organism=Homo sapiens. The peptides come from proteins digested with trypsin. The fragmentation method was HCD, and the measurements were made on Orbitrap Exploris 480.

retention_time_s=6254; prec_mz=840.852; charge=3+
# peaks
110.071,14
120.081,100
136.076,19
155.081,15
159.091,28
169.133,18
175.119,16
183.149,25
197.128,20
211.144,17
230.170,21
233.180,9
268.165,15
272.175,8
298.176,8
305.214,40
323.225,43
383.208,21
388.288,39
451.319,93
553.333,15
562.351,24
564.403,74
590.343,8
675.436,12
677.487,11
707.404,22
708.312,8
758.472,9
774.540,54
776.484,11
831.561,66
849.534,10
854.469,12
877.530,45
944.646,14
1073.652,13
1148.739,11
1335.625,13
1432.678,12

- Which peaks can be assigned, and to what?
  immonium F (120.081) | y1 (451.319) | y2 (564.403) | y5 (831.561) | y4 (774.540) | b5 (877.530) | whole tag (305.214) | immonium W (159.091) | PI-CO internal (183.149) | EK[+304.2071] internal (562.351) | PVW internal (383.208) | PV internal (197.128) | PV-CO internal (169.133) | PI internal (211.144) | GP internal (155.081) | LGP internal (268.165) | y6 (944.646) | b7 (1073.652) | IEK[+304.2071] internal (675.436) | y3 (677.487) | y8 (1148.739) | TIEK[+304.2071] internal (776.484) | a5 (849.534) | EK[+304.2071]PV internal (758.472) | b3-H2O (298.176)

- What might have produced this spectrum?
  TTIEK[+304.2071]PVWLGFLGPIIK[+304.2071]
Certainty: 99%